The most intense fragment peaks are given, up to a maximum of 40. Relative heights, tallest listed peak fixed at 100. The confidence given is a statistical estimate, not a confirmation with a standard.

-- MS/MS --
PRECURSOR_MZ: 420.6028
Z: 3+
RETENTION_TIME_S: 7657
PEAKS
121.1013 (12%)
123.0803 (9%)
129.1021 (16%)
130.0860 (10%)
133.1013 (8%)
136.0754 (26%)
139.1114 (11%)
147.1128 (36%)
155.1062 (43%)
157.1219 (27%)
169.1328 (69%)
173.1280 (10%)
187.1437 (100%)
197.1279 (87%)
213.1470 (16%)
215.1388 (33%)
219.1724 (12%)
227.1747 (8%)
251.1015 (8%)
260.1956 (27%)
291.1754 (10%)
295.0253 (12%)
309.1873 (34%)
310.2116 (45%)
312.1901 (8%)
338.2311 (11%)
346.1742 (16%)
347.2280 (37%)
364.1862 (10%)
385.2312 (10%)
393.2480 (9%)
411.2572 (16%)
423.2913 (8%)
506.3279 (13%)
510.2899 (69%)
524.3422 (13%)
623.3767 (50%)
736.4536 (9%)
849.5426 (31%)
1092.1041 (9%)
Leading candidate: TLPVLLLYSIK
Chance of being right: 0.99
Lower-ranked matches: none close
Mods: none
Formula: C62H106N12O15
Error: -2.8 ppm
Source protein: Dual E2 ubiquitin-conjugating enzyme/E3 ubiquitin-protein ligase BIRC6 (BIRC6, Q9NR09)
Protein's organism: Homo sapiens
Peak labels:
129.1021: y1-H2O
130.0860: y1-NH3
136.0754: immonium Y
147.1128: y1
187.1437: a2
197.1279: b2-H2O
215.1388: b2
227.1747: int. LL
251.1015: int. YS
260.1956: y2
310.2116: int. LPV
312.1901: b3
346.1742: int. LYS-H2O
347.2280: y3
364.1862: int. LYS
393.2480: b4-H2O
411.2572: b4
506.3279: b5-H2O
510.2899: y4
524.3422: b5
623.3767: y5
736.4536: y6
849.5426: y7

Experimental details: Sample source (organism): Homo sapiens. The sample was digested using trypsin. Fragmentation method: HCD.